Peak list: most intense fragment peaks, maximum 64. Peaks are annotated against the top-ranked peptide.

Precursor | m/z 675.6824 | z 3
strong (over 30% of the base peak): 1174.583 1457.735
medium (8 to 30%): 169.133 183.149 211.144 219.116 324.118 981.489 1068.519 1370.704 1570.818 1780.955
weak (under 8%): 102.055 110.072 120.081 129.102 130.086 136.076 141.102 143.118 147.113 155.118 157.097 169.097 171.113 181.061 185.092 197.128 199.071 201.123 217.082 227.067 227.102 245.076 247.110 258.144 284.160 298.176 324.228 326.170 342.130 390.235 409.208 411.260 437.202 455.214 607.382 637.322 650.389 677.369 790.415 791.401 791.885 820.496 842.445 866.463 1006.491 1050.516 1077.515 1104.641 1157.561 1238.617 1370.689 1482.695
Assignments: y10+ 1174.583 | y13+ 1457.735 | y12+ 1370.704 | int. PL-CO 183.149 | y14+ 1570.818 | int. PL 211.144 | b3-H2O+ 324.118 | int. PV-CO 169.133 | y16+ 1780.955 | b4-H2O+ 437.202 | y8+ 1006.491 | int. SP 185.092 | y1+ 147.113 | int. LS 201.123 | int. PV 197.128 | b2+ 245.076 | y10-NH3+ 1157.561 | y1-H2O+ 129.102 | int. SPV 284.160 | immonium F 120.081 | int. PLL 324.228 | int. PA 169.097 | int. PLLS 411.260 | y6+ 790.415 | a2+ 217.082 | a1+ 102.055 | y15++ 842.445 | int. PLLSPV 607.382 | y11++ 637.322 | b2-H2O+ 227.067 | b3+ 342.130 | int. SP-CO 157.097 | y1-NH3+ 130.086 | int. PA-CO 141.102 | b4+ 455.214 | int. DPL 326.170 | int. LSP 298.176 | y2-H2O+ 258.144
Suggested sequence: EDPLLSPVPASENPFREK, probability 0.99
Modified residues: none | Calculated monoisotopic mass: 2024.0215 Da | Precursor error: +1.9 ppm | Share of listed intensity explained: 73% | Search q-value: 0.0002 | Protein's organism: Danio rerio | Measured neutral mass: 2024.025 Da | Stretches of unproven order: E1-D2, P9-A10, S11-E12, N13-E17

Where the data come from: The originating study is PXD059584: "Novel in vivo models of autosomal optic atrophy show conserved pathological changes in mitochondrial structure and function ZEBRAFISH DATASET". Biological source: Danio rerio. Protein digestion was performed with trypsin. The instrument in this experiment was Q Exactive. Note that fragments of known charge are reported as if singly charged.